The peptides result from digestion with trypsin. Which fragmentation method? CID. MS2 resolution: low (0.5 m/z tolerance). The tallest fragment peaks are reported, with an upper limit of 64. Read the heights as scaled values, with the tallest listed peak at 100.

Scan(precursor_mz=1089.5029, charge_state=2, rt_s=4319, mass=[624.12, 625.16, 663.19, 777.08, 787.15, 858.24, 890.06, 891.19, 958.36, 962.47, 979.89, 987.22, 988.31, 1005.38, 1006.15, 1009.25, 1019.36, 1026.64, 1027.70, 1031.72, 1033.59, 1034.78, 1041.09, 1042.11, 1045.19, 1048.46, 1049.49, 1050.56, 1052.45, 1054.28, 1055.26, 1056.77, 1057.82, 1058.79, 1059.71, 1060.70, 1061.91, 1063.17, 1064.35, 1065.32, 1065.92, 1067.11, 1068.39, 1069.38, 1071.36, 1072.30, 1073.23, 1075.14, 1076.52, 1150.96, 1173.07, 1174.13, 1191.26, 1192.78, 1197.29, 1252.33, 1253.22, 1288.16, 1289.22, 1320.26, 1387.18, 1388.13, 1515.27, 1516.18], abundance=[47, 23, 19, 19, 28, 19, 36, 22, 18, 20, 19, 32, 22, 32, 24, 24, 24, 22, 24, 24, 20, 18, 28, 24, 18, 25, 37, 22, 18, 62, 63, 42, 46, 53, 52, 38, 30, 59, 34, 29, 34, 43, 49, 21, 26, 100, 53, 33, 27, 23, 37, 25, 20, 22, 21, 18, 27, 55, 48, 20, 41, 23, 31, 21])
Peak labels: 624.12: y5+, 787.15: y6+, 858.24: y7+, 987.22: y8+, 1173.07: y10+, 1288.16: y11+, 1387.18: y12+, 1515.27: y13+, 1009.25: y17++, 663.19: b5+, 890.06: b7+, 1191.26: b10+, 1320.26: b11+, 1045.19: b9-NH3+, 625.16: y5+ 13C, 891.19: b7+ 13C, 988.31: y8+ 13C, 1289.22: y11+ 13C, 1388.13: y12+ 13C, 1516.18: y13+ 13C
Hits: {"C(+57.02)FLELQVDGEEAYTTFQK": "99%"}
Molecular formula: C97H144N22O33S; Theoretical neutral mass: 2176.9987 Da; Bond coverage: 9 of 17; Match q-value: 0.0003